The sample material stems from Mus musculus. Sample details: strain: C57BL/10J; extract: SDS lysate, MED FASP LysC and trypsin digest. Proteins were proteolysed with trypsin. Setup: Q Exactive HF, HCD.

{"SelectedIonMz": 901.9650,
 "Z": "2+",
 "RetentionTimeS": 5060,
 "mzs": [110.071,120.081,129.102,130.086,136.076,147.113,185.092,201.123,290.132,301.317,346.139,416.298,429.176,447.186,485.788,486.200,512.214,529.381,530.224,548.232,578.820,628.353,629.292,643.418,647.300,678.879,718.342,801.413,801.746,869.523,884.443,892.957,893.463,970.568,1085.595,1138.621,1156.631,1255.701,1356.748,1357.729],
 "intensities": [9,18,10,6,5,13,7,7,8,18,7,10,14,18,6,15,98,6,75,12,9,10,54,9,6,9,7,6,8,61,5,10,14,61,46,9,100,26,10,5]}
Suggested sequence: [Gln->pyro-Glu]-QSFTTVADTPENLRLK
ID confidence: 99%
Mods: cyclisation to pyroglutamate on the N-terminus
Precursor error: -3.1 ppm
Explained intensity: 78%
Backbone bonds with an ion: 11 of 15
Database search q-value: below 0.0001
Protein: LIM zinc-binding domain-containing Nebulette (Nebl, Q9DC07)
Residues: 60-75
Precursor neutral mass: 1801.915 Da
Ions assigned: 147.113 y(1); 416.298 y(3); 529.381 y(4); 643.418 y(5); 869.523 y(7); 970.568 y(8); 485.788 y(8)++; 1085.595 y(9); 1156.631 y(10); 578.820 y(10)++; 1255.701 y(11); 628.353 y(11)++; 1356.748 y(12); 678.879 y(12)++; 346.139 b(3); 447.186 b(4); 548.232 b(5); 647.300 b(6); 718.342 b(7); 129.102 y(1)-H2O; 130.086 y(1)-NH3; 1138.621 y(10)-H2O; 429.176 b(4)-H2O; 530.224 b(5)-H2O; 629.292 b(6)-H2O; 892.957 parent-H2O++; 893.463 parent-NH3++; 201.123 internal-TV; 120.081 F immonium